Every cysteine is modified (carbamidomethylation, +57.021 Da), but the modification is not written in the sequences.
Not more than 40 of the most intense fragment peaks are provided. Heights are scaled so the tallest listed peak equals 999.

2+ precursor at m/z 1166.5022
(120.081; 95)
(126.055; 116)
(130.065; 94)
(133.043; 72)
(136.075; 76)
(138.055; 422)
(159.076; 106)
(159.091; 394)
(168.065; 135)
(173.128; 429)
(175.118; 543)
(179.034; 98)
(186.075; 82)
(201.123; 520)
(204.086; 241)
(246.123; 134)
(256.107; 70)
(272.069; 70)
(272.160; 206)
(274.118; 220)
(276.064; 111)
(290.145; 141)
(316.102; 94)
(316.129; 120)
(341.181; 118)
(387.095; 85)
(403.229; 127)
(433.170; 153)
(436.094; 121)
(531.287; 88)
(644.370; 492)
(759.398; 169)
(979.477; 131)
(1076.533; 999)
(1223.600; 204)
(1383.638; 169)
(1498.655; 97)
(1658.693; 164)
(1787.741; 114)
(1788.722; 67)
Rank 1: SLASWECDCFPGYDLQLDR
Assignment confidence: near certain
Not ruled out: none found
Precursor mass error: -1.6 ppm; Bonds covered: 15 of 18; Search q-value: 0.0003; Protein: Pro-epidermal growth factor (Egf, P07522); Location: 456-474; Species: Rattus norvegicus; Measured neutral mass: 2330.990 Da
Peak annotations:
1076.533,y9
175.118,y1
201.123,b2
644.370,y5
173.128,a2
159.091,immonium W
274.118,int(SW)
272.160,b3
1223.600,y10
1383.638,y11
759.398,y6
1658.693,y13
433.170,int(PGYD)
290.145,y2
246.123,int(SW-CO)
979.477,y8
403.229,y3
436.094,int(CDC)
316.129,int(WE)
341.181,b4-H2O
1787.741,y14
276.064,int(CD)
159.076,int(AS)
1498.655,y12
120.081,immonium F
531.287,y4
136.075,immonium Y
133.043,immonium C(cam)
256.107,int(SW-H2O)

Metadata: The origin of the sample is Rattus norvegicus. Enzyme used for proteolysis: trypsin.